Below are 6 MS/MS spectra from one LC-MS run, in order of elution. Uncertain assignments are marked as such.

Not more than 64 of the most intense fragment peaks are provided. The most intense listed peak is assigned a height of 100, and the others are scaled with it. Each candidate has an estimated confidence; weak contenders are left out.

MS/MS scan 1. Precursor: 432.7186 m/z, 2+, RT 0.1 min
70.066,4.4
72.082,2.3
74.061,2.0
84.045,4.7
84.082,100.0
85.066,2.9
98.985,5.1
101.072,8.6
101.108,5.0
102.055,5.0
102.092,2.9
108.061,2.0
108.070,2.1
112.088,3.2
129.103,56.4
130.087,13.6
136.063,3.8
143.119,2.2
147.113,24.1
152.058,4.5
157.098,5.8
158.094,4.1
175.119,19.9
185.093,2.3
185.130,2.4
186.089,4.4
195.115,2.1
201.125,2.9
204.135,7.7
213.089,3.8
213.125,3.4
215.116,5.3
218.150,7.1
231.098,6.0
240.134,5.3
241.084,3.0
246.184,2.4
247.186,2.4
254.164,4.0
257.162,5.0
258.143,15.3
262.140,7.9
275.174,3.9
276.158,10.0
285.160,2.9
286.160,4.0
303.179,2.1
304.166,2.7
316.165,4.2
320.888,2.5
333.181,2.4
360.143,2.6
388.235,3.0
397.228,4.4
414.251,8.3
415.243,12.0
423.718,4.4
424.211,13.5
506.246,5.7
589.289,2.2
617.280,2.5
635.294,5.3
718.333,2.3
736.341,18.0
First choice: KTETQ(deam)EK - 0.98
Mods: deamidation on Q5
Chemical formula: C35H61N9O16
Matched intensity: 57%
Peaks accounted for: 74.06 is imm T; 84.05 is imm E-H2O; 84.08 is imm K-NH3; 101.11 is a1; 102.06 is imm E; 129.10 is y1-H2O; 130.09 is y1-NH3; 147.11 is y1; 213.13 is b2-NH3; 276.16 is y2; 360.14 is ETQ(deam) internal; 423.72 is precursor-H2O^2+; 424.21 is precursor-NH3^2+; 506.25 is y4; 589.29 is b5; 617.28 is y5-H2O; 635.29 is y5; 718.33 is b6; 736.34 is y6

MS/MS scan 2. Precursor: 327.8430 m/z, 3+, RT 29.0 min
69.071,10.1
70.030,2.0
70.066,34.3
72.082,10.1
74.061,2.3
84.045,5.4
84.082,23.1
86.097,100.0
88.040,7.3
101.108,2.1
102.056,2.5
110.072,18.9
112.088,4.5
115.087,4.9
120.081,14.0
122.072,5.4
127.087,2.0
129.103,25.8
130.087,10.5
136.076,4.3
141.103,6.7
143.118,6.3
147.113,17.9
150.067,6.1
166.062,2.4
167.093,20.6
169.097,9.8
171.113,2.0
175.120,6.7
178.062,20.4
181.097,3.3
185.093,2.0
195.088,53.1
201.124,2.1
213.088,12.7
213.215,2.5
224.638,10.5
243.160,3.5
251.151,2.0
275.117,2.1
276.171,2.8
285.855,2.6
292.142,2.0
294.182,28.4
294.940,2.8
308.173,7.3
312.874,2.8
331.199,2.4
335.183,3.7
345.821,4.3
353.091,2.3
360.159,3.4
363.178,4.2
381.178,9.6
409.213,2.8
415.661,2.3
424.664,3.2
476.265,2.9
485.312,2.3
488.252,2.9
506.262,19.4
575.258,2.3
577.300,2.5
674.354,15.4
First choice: IGHPAPN(deam)FK - 0.99
Mods: deamidation on N7
Chemical formula: C46H68N12O12
Matched intensity: 75%
Organism: Homo sapiens
Peaks accounted for: 70.07 is imm P; 74.06 is y1^2+; 84.08 is imm K-NH3; 86.10 is imm L/I; 101.11 is imm K; 110.07 is imm H; 120.08 is imm F; 129.10 is y1-H2O; 130.09 is y1-NH3; 141.10 is PA-CO internal; 143.12 is a2; 147.11 is y1; 167.09 is GH-CO internal; 169.10 is PA internal; 171.11 is b2; 185.09 is PN(deam)-CO internal; 195.09 is GH internal; 213.09 is PN(deam) internal; 276.17 is y2-H2O; 292.14 is GHP internal; 294.18 is y2; 308.17 is b3; 360.16 is PN(deam)F internal; 363.18 is GHPA internal; 381.18 is PAPN(deam) internal; 409.21 is y3; 476.27 is b5; 488.25 is y4-H2O; 506.26 is y4; 577.30 is y5; 674.35 is y6

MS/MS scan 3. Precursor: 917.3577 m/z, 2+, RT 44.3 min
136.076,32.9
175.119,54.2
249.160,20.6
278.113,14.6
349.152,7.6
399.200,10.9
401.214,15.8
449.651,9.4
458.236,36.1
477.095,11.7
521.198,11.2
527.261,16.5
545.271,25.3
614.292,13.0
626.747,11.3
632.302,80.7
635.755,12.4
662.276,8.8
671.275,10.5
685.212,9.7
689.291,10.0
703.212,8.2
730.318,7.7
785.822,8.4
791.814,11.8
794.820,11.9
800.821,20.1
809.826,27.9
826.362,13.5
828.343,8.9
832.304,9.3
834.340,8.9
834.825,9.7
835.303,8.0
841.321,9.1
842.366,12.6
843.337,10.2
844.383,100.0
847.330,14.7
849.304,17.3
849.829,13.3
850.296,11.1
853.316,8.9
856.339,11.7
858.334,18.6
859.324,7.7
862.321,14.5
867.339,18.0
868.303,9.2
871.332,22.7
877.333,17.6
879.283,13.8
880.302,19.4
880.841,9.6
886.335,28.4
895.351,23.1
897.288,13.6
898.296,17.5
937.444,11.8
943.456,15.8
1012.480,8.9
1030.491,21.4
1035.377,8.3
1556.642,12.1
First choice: TDYNASVSVPDSSGPER with an iron(III) ion in place of three protons (+52.911 Da) (unlocalised) - 0.40
Peaks accounted for: 136.08 is imm Y; 175.12 is y1; 349.15 is YNA internal; 401.21 is y3; 458.24 is y4; 527.26 is y5-H2O; 545.27 is y5; 614.29 is y6-H2O; 626.75 is y12-NH3^2+; 632.30 is y6; 800.82 is y15-NH3^2+; 858.33 is y16-NH3^2+; 879.28 is y8-H2O; 897.29 is y8; 937.44 is b9

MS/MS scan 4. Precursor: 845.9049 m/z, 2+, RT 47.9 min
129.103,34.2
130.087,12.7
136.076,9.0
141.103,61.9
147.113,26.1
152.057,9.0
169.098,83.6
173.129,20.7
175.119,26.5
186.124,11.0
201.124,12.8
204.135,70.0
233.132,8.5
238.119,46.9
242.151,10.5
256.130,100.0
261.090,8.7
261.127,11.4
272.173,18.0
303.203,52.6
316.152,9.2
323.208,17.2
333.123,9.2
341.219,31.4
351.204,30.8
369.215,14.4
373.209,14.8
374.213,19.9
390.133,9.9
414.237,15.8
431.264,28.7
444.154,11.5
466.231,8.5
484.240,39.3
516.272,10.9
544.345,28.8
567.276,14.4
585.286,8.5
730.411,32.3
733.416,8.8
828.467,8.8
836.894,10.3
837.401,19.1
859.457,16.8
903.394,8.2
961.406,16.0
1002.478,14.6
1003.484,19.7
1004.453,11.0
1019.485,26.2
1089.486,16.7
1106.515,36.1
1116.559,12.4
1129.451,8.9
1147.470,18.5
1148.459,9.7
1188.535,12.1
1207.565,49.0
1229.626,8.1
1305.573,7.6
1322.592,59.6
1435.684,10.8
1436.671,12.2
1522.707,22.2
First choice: PASIDTSC(cam)EGELQVGK - 0.99
Mods: carbamidomethylation on C8
Chemical formula: C69H115N19O28S
Matched intensity: 78%
Organism: Homo sapiens
Peaks accounted for: 129.10 is y1-H2O; 130.09 is y1-NH3; 141.10 is a2; 147.11 is y1; 169.10 is b2; 173.13 is SI-CO internal; 186.12 is y2-H2O; 201.12 is SI internal; 204.14 is y2; 238.12 is b3-H2O; 242.15 is LQ internal; 256.13 is b3; 303.20 is y3; 316.15 is SID internal; 341.22 is a4; 351.20 is b4-H2O; 369.22 is b4; 414.24 is y4-NH3; 431.26 is y4; 466.23 is b5-H2O; 484.24 is b5; 544.35 is y5; 567.28 is b6-H2O; 585.29 is b6; 730.41 is y7; 836.89 is precursor-H2O^2+; 837.40 is precursor-H2O^2+ isotope; 859.46 is y8; 961.41 is b9; 1019.49 is y9; 1089.49 is y10-NH3; 1106.52 is y10; 1129.45 is b11-H2O; 1147.47 is b11; 1207.57 is y11; 1305.57 is y12-NH3; 1322.59 is y12; 1435.68 is y13; 1522.71 is y14

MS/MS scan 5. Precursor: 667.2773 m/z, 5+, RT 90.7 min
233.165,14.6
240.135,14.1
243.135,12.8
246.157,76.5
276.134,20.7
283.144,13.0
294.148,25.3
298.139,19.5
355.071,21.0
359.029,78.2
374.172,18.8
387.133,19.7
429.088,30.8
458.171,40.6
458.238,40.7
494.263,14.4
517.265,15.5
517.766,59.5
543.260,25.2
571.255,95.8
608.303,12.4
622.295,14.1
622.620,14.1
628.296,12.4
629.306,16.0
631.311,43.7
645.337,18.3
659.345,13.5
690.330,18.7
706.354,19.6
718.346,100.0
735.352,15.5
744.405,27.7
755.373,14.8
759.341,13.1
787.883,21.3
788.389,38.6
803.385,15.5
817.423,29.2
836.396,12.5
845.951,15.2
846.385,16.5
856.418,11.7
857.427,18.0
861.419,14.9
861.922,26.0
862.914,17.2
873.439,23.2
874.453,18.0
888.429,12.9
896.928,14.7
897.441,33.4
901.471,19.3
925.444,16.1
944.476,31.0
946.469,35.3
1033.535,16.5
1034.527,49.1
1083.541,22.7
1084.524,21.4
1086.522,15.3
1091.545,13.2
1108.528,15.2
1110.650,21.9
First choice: no confident match

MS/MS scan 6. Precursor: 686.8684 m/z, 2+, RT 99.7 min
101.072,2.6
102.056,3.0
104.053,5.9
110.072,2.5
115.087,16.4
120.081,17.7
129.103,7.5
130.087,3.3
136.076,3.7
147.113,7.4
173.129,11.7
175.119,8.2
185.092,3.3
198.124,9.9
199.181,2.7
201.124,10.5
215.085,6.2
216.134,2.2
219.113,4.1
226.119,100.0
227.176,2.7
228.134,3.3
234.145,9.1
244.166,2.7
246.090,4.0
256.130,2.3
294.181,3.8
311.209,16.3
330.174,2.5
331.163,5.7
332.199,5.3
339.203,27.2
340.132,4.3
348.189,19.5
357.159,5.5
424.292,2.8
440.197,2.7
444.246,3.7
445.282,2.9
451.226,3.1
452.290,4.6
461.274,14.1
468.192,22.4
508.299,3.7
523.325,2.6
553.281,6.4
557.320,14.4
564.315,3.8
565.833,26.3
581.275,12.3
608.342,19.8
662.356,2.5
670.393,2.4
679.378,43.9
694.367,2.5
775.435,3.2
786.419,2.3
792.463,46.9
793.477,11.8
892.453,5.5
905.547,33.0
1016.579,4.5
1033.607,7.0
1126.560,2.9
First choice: C(pyrocam)VPQIIAFLNSK - 0.75
Peaks accounted for: 101.07 is imm Q; 120.08 is imm F; 129.10 is y1-H2O; 130.09 is y1-NH3; 147.11 is y1; 198.12 is PQ-CO internal; 199.18 is II-CO internal; 215.09 is a2; 216.13 is y2-H2O; 219.11 is AF internal; 226.12 is PQ internal; 227.18 is II internal; 228.13 is LN internal; 234.15 is y2; 330.17 is y3-H2O; 331.16 is y3-NH3; 332.20 is IAF internal; 339.20 is PQI internal; 340.13 is b3; 348.19 is y3; 440.20 is a4; 444.25 is y4-NH3; 445.28 is IIAF internal; 452.29 is PQII internal; 461.27 is y4; 468.19 is b4; 508.30 is y9-H2O^2+; 523.33 is PQIIA internal; 553.28 is a5; 557.32 is y10-NH3^2+; 565.83 is y10^2+; 581.28 is b5; 608.34 is y5; 662.36 is y6-NH3; 670.39 is PQIIAF internal; 679.38 is y6; 694.37 is b6; 775.44 is y7-NH3; 792.46 is y7; 905.55 is y8; 1016.58 is y9-NH3; 1033.61 is y9

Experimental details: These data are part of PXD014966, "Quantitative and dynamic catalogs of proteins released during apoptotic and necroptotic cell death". The sample is from Homo sapiens. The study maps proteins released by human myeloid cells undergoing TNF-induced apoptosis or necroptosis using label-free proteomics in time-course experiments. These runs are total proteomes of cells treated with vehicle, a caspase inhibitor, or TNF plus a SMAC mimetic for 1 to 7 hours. Experimental condition: time: 3 h; method: label-free. Proteolysis was carried out with trypsin. The method of fragmentation was HCD.